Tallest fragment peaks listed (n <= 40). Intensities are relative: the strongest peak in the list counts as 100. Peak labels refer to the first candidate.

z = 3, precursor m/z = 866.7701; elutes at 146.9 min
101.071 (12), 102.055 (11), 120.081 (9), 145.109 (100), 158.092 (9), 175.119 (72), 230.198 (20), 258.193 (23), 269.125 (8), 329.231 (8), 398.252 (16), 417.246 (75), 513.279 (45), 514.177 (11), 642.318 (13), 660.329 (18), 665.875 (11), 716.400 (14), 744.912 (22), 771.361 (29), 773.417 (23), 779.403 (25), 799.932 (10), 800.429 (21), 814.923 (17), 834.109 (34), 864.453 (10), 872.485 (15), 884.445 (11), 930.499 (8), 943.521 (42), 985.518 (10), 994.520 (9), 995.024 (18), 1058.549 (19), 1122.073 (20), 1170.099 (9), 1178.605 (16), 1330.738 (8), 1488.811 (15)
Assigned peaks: 175.119 y1 +R; 417.246 y3 +LE; 660.329 y5 +QD; 773.417 y6 +I; 872.485 y7 +V; 943.521 y8 +A; 1058.549 y9 +D; 1330.738 y10 +K(+144.10); 665.875 y10^2; 716.400 y11^2 +T; 1488.811 y12 +G; 744.912 y12^2; 994.520 y16^2; 258.193 b1 +(+144.10)-I; 329.231 b2 +A; 158.092 y1-NH3; 799.932 y13-H2O^2; 800.429 y13-NH3^2; 985.518 y16-H2O^2; 1122.073 y19-H3PO4^2; 398.252 b3-H3PO4; 513.279 b4-H3PO4; 642.318 b5-H3PO4; 771.361 b6-H3PO4; 884.445 b7-H3PO4; 779.403 b12-H3PO4^2; 814.923 b13-H3PO4^2; 864.453 b14-H3PO4^2; 230.198 a1; 834.109 precursor-H3PO4^3; 101.071 imm(Q); 102.055 imm(E); 145.109 cleaved tag; 995.024 y16^2 M+1
Top candidate: (+144.10)-IAS(+79.97)DEEIQGTK(+144.10)DAVIQDLER
Estimated confidence: confident
Alternatives: none
Formula: C101[13C]6H181N28[15N]2O42P | Theoretical neutral mass: 2597.2829 Da | Share of listed intensity explained: 93% | Order not shown by the fragments: S3-D4, E5-Q8, Q16-D17, L18-E19

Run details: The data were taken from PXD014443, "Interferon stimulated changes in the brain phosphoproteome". Derived from Mus musculus. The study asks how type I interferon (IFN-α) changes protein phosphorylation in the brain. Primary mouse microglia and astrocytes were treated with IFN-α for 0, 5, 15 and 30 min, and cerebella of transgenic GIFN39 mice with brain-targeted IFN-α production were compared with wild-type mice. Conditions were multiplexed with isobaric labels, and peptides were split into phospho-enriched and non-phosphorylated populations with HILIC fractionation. Conditions of this sample: material: primary astrocytes; extract: singly phosphorylated peptides; fraction: 2. The digestion used trypsin. The peptides were measured on Q Exactive.